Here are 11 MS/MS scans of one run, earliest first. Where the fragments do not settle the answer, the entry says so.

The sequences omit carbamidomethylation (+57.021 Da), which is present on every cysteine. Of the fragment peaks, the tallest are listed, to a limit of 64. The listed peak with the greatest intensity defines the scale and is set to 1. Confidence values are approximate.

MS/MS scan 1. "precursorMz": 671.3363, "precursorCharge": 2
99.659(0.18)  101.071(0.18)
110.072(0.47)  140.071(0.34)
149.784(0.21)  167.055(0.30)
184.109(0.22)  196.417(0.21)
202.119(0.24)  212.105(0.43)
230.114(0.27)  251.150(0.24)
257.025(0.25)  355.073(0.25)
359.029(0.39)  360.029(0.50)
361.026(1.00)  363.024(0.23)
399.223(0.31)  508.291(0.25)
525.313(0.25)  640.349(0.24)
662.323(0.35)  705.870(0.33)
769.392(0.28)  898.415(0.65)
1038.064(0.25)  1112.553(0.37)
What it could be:
1. QTTIEEDQHIK | almost certain
Ion assignments: 525.313 y(4); 640.349 y(5); 769.392 y(6); 898.415 y(7); 1112.553 y(9); 230.114 b(2); 508.291 y(4)-NH3; 212.105 b(2)-H2O; 101.071 a(1); 202.119 a(2); 662.323 precursor-H2O²⁺; 251.150 internal-HI; 110.072 imm H

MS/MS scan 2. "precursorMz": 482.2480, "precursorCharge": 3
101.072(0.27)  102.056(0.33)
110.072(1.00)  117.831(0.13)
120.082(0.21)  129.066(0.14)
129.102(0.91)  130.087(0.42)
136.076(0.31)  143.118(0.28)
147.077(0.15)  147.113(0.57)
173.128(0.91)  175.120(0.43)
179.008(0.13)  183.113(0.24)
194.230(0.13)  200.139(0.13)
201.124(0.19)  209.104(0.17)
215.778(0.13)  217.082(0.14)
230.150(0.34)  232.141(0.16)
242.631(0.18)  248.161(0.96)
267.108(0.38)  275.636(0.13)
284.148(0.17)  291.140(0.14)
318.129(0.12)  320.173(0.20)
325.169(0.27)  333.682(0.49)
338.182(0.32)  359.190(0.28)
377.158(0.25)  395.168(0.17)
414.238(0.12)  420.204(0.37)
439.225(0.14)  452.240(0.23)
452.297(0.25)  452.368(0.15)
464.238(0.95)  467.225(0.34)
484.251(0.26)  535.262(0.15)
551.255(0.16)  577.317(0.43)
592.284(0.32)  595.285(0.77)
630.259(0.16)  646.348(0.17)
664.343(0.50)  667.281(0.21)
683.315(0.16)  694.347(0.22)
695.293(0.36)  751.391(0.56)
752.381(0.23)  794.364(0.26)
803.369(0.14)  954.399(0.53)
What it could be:
1. SIHEQVSSISETK | almost certain
Ion assignments: 147.113 y(1); 248.161 y(2); 464.238 y(4); 577.317 y(5); 664.343 y(6); 751.391 y(7); 201.124 b(2); 338.182 b(3); 467.225 b(4); 595.285 b(5); 694.347 b(6); 129.102 y(1)-H2O; 130.087 y(1)-NH3; 230.150 y(2)-H2O; 359.190 y(3)-H2O; 646.348 y(6)-H2O; 183.113 b(2)-H2O; 320.173 b(3)-H2O; 173.128 a(2); 217.082 internal-SE; 267.108 internal-HE; 318.129 internal-SET; 377.158 internal-HEQ-H2O; 395.168 internal-HEQ; 101.072 imm Q; 102.056 imm E; 110.072 imm H

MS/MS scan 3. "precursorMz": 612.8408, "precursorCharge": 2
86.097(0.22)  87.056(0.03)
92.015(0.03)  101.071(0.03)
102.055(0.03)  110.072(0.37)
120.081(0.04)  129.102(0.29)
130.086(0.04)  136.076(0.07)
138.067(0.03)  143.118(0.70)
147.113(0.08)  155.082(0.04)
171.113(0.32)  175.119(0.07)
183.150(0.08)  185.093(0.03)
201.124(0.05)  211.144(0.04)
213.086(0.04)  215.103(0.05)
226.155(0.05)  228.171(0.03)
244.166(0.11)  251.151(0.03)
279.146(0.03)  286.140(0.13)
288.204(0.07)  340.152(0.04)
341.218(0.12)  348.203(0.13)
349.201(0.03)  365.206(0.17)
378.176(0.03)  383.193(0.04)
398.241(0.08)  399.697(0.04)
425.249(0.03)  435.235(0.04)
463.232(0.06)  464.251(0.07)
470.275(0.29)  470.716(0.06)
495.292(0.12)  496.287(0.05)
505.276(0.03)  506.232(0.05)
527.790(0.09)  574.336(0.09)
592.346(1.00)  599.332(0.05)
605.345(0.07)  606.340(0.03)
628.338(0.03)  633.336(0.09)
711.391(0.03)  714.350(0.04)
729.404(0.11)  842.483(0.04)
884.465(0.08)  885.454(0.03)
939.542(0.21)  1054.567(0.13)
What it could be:
1. AVDPLHPPGPPK | almost certain
Ion assignments: 147.113 y(1); 244.166 y(2); 341.218 y(3); 398.241 y(4); 495.292 y(5); 592.346 y(6); 729.404 y(7); 365.206 y(7)²⁺; 842.483 y(8); 939.542 y(9); 470.275 y(9)²⁺; 1054.567 y(10); 527.790 y(10)²⁺; 171.113 b(2); 286.140 b(3); 383.193 b(4); 633.336 b(6); 884.465 b(9); 129.102 y(1)-H2O; 130.086 y(1)-NH3; 226.155 y(2)-H2O; 143.118 a(2); 605.345 a(6); 155.082 internal-PG; 183.150 internal-PL-CO; 185.093 internal-DP-CO; 211.144 internal-PL; 213.086 internal-DP; 215.103 internal-VD; 251.151 internal-LH; 348.203 internal-PLH; 463.232 internal-DPLH; 599.332 internal-PLHPPG; 86.097 imm L/I; 110.072 imm H

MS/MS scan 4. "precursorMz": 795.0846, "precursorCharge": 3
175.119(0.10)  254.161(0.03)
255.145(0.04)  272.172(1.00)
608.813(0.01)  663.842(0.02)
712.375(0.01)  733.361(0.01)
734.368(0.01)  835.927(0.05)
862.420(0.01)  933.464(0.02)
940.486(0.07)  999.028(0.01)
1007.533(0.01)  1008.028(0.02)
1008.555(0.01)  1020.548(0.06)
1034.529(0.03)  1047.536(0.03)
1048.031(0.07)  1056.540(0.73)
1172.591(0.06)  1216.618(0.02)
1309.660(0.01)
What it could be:
1. LGVGDRNIDRTELQTITNDPR | highly likely
Ion assignments: 175.119 y(1); 272.172 y(2); 712.375 b(7); 940.486 b(9); 663.842 b(12)²⁺; 999.028 b(18)²⁺; 1056.540 b(19)²⁺; 254.161 y(2)-H2O; 255.145 y(2)-NH3; 1309.660 b(12)-NH3; 1047.536 b(19)-H2O²⁺; 1048.031 b(19)-NH3²⁺

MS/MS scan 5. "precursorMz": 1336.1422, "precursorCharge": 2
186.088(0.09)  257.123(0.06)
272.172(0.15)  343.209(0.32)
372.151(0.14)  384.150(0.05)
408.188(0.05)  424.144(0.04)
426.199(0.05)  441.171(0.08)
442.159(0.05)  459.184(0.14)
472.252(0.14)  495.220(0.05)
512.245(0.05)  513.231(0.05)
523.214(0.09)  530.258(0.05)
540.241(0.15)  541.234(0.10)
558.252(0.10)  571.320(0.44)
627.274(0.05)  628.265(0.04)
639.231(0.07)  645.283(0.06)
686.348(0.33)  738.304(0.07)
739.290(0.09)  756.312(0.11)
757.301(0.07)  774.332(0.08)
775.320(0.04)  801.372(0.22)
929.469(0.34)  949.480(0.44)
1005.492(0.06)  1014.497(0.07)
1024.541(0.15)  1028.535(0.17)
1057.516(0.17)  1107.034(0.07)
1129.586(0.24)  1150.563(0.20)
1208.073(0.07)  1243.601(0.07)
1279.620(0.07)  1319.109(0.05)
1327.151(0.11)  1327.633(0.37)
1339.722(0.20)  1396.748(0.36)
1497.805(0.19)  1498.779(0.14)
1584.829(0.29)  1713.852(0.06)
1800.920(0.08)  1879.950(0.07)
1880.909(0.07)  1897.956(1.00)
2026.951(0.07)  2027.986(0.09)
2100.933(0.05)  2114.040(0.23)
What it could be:
1. NAADSVSEPSESTGPITVKDDVEAPR | almost certain
Ion assignments: 272.172 y(2); 343.209 y(3); 472.252 y(4); 571.320 y(5); 686.348 y(6); 801.372 y(7); 929.469 y(8); 1028.535 y(9); 1129.586 y(10); 1339.722 y(12); 1396.748 y(13); 1497.805 y(14); 1584.829 y(15); 1713.852 y(16); 1800.920 y(17); 1897.956 y(18); 949.480 y(18)²⁺; 2114.040 y(20); 1057.516 y(20)²⁺; 1150.563 y(22)²⁺; 1208.073 y(23)²⁺; 1243.601 y(24)²⁺; 186.088 b(2); 257.123 b(3); 372.151 b(4); 459.184 b(5); 558.252 b(6); 645.283 b(7); 774.332 b(8); 2100.933 b(21); 1879.950 y(18)-H2O; 1880.909 y(18)-NH3; 1005.492 y(19)-NH3²⁺; 441.171 b(5)-H2O; 442.159 b(5)-NH3; 540.241 b(6)-H2O; 627.274 b(7)-H2O; 628.265 b(7)-NH3; 756.312 b(8)-H2O; 757.301 b(8)-NH3; 530.258 a(6); 1327.633 precursor-NH3²⁺

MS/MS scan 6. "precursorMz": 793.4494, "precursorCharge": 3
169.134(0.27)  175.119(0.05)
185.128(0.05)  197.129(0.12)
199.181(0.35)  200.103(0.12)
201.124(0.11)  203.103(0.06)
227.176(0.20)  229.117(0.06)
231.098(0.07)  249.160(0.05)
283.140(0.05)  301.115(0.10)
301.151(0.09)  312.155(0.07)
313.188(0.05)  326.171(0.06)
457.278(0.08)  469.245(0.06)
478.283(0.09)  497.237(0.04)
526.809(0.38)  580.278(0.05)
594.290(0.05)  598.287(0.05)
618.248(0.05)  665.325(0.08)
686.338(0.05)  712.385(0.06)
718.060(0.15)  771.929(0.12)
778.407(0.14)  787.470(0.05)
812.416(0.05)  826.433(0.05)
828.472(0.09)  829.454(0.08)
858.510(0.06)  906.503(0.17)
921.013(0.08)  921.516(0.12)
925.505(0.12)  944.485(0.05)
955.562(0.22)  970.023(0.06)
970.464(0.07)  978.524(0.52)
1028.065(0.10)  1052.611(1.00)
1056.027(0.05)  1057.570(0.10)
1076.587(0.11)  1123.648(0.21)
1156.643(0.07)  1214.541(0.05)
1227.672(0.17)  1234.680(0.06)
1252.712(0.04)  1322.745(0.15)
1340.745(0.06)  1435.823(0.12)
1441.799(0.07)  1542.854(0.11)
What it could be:
1. LLTESVNSVIAQAPPAAQEALKK | highly likely
Ion assignments: 787.470 y(7); 858.510 y(8); 955.562 y(9); 478.283 y(9)²⁺; 1052.611 y(10); 526.809 y(10)²⁺; 1123.648 y(11); 1322.745 y(13); 1435.823 y(14); 1076.587 y(21)²⁺; 718.060 y(21)³⁺; 227.176 b(2); 1234.680 y(12)-NH3; 826.433 b(8)-H2O; 925.505 b(9)-H2O; 199.181 a(2); 185.128 internal-IA; 200.103 internal-AQ; 203.103 internal-TE-CO; 231.098 internal-TE; 283.140 internal-SVN-H2O; 301.151 internal-SVN; 313.188 internal-IAQ; 497.237 internal-PAAQE; 594.290 internal-PPAAQE
Probable co-eluting peptide: IDPVNGQITTIAVLDRESPNVK/3 at m/z 793.77, with 229.117 b(2); 326.171 b(3); 457.278 y(4); 829.454 y(7); 944.485 y(8); 1057.570 y(9); 1227.672 y(11); 1441.799 y(13); 1542.854 y(14)

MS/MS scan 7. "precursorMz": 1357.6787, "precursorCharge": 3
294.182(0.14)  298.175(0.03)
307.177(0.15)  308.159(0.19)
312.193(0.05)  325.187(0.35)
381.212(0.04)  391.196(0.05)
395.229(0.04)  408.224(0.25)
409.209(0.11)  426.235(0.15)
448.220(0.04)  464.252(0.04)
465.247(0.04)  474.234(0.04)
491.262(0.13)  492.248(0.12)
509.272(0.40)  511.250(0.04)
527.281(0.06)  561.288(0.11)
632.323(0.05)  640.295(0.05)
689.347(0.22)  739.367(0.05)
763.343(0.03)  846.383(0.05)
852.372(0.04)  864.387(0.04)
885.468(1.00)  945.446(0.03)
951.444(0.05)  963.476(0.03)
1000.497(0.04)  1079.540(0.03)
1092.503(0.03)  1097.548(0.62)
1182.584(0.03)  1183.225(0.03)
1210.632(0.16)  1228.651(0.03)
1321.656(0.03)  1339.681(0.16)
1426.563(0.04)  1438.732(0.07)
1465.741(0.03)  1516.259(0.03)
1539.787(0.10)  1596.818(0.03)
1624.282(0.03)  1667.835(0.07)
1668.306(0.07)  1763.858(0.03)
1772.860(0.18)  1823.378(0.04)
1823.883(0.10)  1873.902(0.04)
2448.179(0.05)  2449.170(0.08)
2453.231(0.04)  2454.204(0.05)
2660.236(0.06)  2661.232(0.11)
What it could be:
1. NPLTTPLSGCTFTVEGAGLTEEQKTVEIPDPVGAGEEVK | highly likely
Ion assignments: 561.288 y(5); 632.323 y(6); 689.347 y(7); 885.468 y(9); 1000.497 y(10); 1097.548 y(11); 1210.632 y(12); 1339.681 y(13); 1438.732 y(14); 1539.787 y(15); 2453.231 y(24); 1624.282 y(31)²⁺; 1772.860 y(34)²⁺; 1823.378 y(35)²⁺; 1873.902 y(36)²⁺; 325.187 b(3); 426.235 b(4); 527.281 b(5); 1079.540 y(11)-H2O; 1321.656 y(13)-H2O; 1763.858 y(34)-H2O²⁺; 307.177 b(3)-H2O; 308.159 b(3)-NH3; 408.224 b(4)-H2O; 409.209 b(4)-NH3; 509.272 b(5)-H2O; 294.182 internal-PLT-H2O; 298.175 internal-PLS; 312.193 internal-PLT; 511.250 internal-PVGAGE; 1823.883 y(35)²⁺ iso1

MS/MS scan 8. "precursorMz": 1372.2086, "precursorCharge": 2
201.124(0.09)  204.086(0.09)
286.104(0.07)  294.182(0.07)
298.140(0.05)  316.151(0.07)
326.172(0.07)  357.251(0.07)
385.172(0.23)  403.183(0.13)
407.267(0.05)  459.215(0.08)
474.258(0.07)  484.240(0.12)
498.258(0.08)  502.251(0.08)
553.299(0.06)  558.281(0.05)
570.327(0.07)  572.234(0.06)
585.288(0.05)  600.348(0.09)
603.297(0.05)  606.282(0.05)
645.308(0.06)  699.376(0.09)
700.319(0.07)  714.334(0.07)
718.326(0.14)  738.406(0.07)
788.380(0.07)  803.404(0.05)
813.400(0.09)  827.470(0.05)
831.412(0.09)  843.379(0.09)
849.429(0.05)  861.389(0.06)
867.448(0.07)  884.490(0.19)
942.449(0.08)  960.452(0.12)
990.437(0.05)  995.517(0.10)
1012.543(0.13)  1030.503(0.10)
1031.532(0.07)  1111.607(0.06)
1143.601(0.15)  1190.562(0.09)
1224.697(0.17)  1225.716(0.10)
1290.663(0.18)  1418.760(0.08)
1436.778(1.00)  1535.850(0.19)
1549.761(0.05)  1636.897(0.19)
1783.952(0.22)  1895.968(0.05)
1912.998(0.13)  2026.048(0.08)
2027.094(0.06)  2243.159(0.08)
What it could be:
1. VTDSVTDLEFTVPDLVQGKEYLFK | almost certain
Ion assignments: 294.182 y(2); 407.267 y(3); 570.327 y(4); 699.376 y(5); 827.470 y(6); 884.490 y(7); 1012.543 y(8); 1111.607 y(9); 1224.697 y(10); 1436.778 y(12); 1535.850 y(13); 1636.897 y(14); 1783.952 y(15); 1912.998 y(16); 201.124 b(2); 316.151 b(3); 403.183 b(4); 502.251 b(5); 603.297 b(6); 718.326 b(7); 831.412 b(8); 960.452 b(9); 553.299 y(4)-NH3; 995.517 y(8)-NH3; 1418.760 y(12)-H2O; 1895.968 y(16)-NH3; 298.140 b(3)-H2O; 385.172 b(4)-H2O; 484.240 b(5)-H2O; 585.288 b(6)-H2O; 700.319 b(7)-H2O; 813.400 b(8)-H2O; 942.449 b(9)-H2O; 1190.562 b(11)-H2O; 474.258 a(5); 326.172 internal-PDL

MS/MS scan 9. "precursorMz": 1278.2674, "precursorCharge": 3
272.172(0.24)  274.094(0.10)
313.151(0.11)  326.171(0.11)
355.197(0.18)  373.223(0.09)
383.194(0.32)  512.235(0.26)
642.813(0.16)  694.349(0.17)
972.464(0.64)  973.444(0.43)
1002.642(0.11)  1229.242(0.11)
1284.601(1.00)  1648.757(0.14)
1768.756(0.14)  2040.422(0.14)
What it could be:
1. [Acetyl]-SGPVELSVQDLNDLLSDGSGCYSLPSQPCNEVTPR | about even
Ion assignments: 272.172 y(2); 373.223 y(3); 972.464 y(8); 1284.601 y(11); 642.813 y(11)²⁺; 383.194 b(4); 512.235 b(5); 694.349 b(7)-H2O; 355.197 a(4); 313.151 internal-PSQ; 326.171 internal-PVE

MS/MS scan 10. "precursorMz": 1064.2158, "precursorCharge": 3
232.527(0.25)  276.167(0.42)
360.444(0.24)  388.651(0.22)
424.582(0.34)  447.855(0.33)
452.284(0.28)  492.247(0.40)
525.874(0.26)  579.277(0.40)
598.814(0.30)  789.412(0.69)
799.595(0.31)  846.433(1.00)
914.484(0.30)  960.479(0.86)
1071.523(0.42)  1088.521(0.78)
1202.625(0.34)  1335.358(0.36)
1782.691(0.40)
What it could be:
1. QSPVPILQGAAALADDLAEELQNGPLSSETR | about even
Ion assignments: 276.167 y(2); 492.247 y(4); 579.277 y(5); 789.412 y(7); 846.433 y(8); 960.479 y(9)

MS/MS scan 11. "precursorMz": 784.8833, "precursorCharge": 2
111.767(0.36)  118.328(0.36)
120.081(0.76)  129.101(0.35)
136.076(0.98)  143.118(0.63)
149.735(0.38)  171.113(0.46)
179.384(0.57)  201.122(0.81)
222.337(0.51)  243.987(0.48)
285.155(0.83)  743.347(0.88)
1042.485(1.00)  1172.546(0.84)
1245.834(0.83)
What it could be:
1. AVNLEEGIEYEFR | highly likely
Ion assignments: 743.347 y(5); 1042.485 y(8); 171.113 b(2); 285.155 b(3); 143.118 a(2); 120.081 imm F; 136.076 imm Y

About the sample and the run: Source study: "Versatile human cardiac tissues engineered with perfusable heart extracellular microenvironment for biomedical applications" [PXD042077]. The sample originates from Sus scrofa domesticus. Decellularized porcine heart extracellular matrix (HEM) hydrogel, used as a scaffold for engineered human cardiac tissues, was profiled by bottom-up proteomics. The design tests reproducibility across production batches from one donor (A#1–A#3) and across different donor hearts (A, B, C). Sample details: material: decellularized heart extracellular matrix hydrogel. Proteins were digested with trypsin. Instrument and fragmentation method: Q Exactive HF, HCD.